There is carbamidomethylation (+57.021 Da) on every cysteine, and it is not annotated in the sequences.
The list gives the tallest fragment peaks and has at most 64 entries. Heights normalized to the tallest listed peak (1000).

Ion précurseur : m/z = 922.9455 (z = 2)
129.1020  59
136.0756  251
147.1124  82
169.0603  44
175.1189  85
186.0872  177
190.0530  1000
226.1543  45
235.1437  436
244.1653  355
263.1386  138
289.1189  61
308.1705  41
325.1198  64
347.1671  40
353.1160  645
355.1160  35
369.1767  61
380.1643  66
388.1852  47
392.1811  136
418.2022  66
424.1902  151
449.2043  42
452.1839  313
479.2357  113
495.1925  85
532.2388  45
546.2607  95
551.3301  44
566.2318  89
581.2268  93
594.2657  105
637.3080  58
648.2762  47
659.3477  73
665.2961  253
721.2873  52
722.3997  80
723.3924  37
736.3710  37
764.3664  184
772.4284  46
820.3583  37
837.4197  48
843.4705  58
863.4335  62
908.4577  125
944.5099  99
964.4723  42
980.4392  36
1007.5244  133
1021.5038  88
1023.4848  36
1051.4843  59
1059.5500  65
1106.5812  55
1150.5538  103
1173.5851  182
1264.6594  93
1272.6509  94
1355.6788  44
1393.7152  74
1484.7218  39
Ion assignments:
147.11  y1 +K
244.17  y2 +P
551.33  y5 +HAV
722.40  y7 +GN
837.42  y8 +D
908.46  y9 +A
1007.52  y10 +V
1264.66  y13 +GTV
1393.72  y14 +E
190.05  b1 +(ac)-M(ox)
353.12  b2 +Y
452.18  b3 +V
581.23  b4 +E
129.10  y1-H2O
226.15  y2-H2O
289.12  b2-CH4SO
388.19  b3-CH4SO
721.29  b6-H2O
820.36  b7-H2O
325.12  a2
424.19  a3
235.14  YV-CO internal
263.14  YV internal
308.17  HAV internal
380.16  GNHA internal
392.18  YVE internal
449.20  YVEG internal
136.08  imm Y
Assignment: (ac)-M(ox)YVEGTVVADGNHAVPK
Posterior probability: 99%
Other possibilities: -
Mass error: -0.5 ppm
Bonds covered: 11 of 16
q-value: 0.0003
Protein match: Uncharacterized protein (PTTT1_LOCUS6283, A0A8J9X0Y9)
Protein's organism: Phaeodactylum tricornutum
Stretches of unproven order: G5-V7, G11-N12, H13-V15

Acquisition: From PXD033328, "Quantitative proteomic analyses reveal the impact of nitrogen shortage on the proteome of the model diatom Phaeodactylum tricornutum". Material from Phaeodactylum tricornutum was analysed. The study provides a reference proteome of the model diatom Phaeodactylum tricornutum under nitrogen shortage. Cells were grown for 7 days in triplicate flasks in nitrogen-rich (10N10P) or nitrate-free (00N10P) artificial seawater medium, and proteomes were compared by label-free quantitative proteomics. 20 µg protein stacked in NuPAGE gel, in-gel trypsin digestion, tip-based strong cation exchange into 4 fractions, C18 desalting; nanoLC (Reprosil C18, 140 min gradient) on Q Exactive HF, data-dependent MS/MS. Recorded for this sample: strain: Pt1 CCMP2561; material: cells; time: 7 days. Protease used: trypsin. Peptides were fragmented with HCD and the spectra were recorded on Q Exactive HF.